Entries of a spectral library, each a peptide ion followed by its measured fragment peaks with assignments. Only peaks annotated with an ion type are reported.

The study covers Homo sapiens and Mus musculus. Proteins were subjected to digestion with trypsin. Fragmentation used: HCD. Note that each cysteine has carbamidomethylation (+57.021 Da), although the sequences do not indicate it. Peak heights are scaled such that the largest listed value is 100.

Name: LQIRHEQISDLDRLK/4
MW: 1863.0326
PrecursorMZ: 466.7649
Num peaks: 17
110.0710 20 imm. H
129.1022 75 y1-H2O+
130.0860 51 y1-NH3+
147.1126 100 y1+
242.1503 37 b2+
322.7083 33 y5++
389.2250 13 b6++
453.2519 36 b7++
531.3252 30 y4+
535.6256 13 b13+++
535.9565 17 b13+++ iso1
541.6356 30 y13+++
584.3202 20 y14+++
610.8218 30 b10++
644.4116 17 y5+
759.4378 22 y6+
846.4684 57 y7+
Est. probability: 99%

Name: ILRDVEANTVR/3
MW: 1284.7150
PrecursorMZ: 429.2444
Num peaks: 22
112.0871 14 imm. R-NH3
175.1189 100 y1+
199.1799 34 a2+
249.6561 17 b4++
274.1879 23 y2+
375.2355 38 y3+
472.2513 25 y4-NH3+
489.2780 65 y4+
498.3099 34 b4+
500.2453 17 internal-RDVE
521.7731 21 y9-NH3++
530.2823 21 y9++
543.2869 17 y5-NH3+
560.3159 61 y5+
577.8180 25 y10-H2O++
578.3135 55 y10-NH3++
586.8216 66 y10++
597.3750 45 b5+
671.3455 14 y6-H2O+
698.4160 14 a6+
726.4164 57 b6+
797.4518 15 b7+
Est. probability: 99%

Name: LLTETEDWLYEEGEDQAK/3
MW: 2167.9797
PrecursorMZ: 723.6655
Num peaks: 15
129.1022 36 y1-H2O+
130.0858 21 y1-NH3+
136.0755 100 imm. Y
147.1127 46 y1+
159.0918 15 imm. W
199.1807 21 a2+
227.1751 11 b2+
461.2372 11 y4+
647.2983 38 y6+
776.3410 34 y7+
802.3816 12 b7+
905.3859 37 y8+
970.4503 16 b8-H2O+
988.4664 13 b8+
1068.4457 46 y9+
Est. probability: 99%

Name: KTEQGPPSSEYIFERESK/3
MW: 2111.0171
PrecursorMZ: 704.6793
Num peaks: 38
120.0807 8 imm. F
129.1021 73 y1-H2O+
130.0859 12 y1-NH3+
136.0755 66 imm. Y
147.1129 26 y1+
234.1444 21 y2+
398.2028 11 y6++
454.7448 14 y7++
519.2872 10 y4+
536.2770 17 y8++
544.2760 15 b5+
641.3255 8 b6+
648.3346 18 y5+
736.3532 13 y12++
777.3833 8 y6-H2O+
778.3759 8 y6-NH3+
784.8823 43 y13++
795.3986 100 y6+
813.3925 28 y14++
825.4087 8 b8+
868.9035 16 y15-NH3++
894.4327 8 b9-H2O+
908.4812 43 y7+
912.4415 13 b9+
932.9352 12 y16-H2O++
939.9503 13 b16++
941.9487 12 y16++
983.4711 11 b17++
983.9577 10 y17-NH3++
992.4662 22 y17++
1023.4692 8 b10-H2O+
1024.4662 8 b10-NH3+
1041.4828 49 b10+
1071.5483 32 y8+
1200.5868 9 y9+
1204.5460 30 b11+
1287.6207 10 y10+
1471.7129 13 y12+
Est. probability: 99%